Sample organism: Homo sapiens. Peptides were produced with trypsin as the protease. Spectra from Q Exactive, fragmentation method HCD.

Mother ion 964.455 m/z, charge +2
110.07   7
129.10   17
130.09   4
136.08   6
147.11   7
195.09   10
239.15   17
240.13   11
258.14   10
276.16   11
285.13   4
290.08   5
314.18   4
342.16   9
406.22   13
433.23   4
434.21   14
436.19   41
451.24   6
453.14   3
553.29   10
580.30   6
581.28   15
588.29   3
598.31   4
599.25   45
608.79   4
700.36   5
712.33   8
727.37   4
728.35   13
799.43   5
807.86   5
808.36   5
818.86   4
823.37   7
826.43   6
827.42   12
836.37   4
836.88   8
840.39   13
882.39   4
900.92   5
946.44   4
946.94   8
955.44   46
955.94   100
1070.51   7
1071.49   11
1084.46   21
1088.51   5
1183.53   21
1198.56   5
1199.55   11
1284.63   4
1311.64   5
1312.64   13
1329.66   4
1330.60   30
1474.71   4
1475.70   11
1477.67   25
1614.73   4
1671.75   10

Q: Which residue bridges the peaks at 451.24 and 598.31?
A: Between the peaks lies a gap of 147.07, matching phenylalanine (F), for which the residue mass is 147.07.

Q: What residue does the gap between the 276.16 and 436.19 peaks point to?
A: The spacing of 160.03 matches cysteine (C) with carbamidomethylation, whose residue mass is 160.03.

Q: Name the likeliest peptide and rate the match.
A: QKGHFFVEDQIYC[Carbamidomethyl]EK (confidence 0.99)

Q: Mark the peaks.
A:
147.11  y1
276.16  y2
436.19  y3
599.25  y4
712.33  y5
840.39  y6
1084.46  y8
1183.53  y9
1330.60  y10
1477.67  y11
1614.73  y12
807.86  y12^2+
1671.75  y13
836.37  y13^2+
314.18  b3
451.24  b4
598.31  b5
1088.51  b9
608.79  b10^2+
1329.66  b11
129.10  y1-H2O
130.09  y1-NH3
258.14  y2-H2O
823.37  y6-NH3
239.15  b2-H2O
240.13  b2-NH3
433.23  b4-H2O
434.21  b4-NH3
580.30  b5-H2O
581.28  b5-NH3
727.37  b6-H2O
728.35  b6-NH3
826.43  b7-H2O
827.42  b7-NH3
1070.51  b9-H2O
1071.49  b9-NH3
1198.56  b10-H2O
1199.55  b10-NH3
1311.64  b11-H2O
1312.64  b11-NH3
1474.71  b12-H2O
1475.70  b12-NH3
882.39  b14-H2O^2+
955.44  prec-H2O^2+
955.94  prec-NH3^2+
195.09  int. GH
285.13  int. HF
290.08  int. C[Carbamidomethyl]E
342.16  int. GHF
453.14  int. YC[Carbamidomethyl]E
110.07  imm. H
136.08  imm. Y
808.36  y12^2+ iso1
836.88  y13^2+ iso1

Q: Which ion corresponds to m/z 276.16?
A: That peak, m/z 276.16, is y2: the last 2 residues (EK), charge 1+.

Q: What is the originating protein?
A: PDZ and LIM domain protein 1 (PDLIM1, O00151), residues 295 to 309.

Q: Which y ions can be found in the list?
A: y1, y2, y3, y4, y5, y6, y8, y9, y10, y11, y12 and y13.

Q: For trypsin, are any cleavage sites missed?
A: After K2; 1 in total.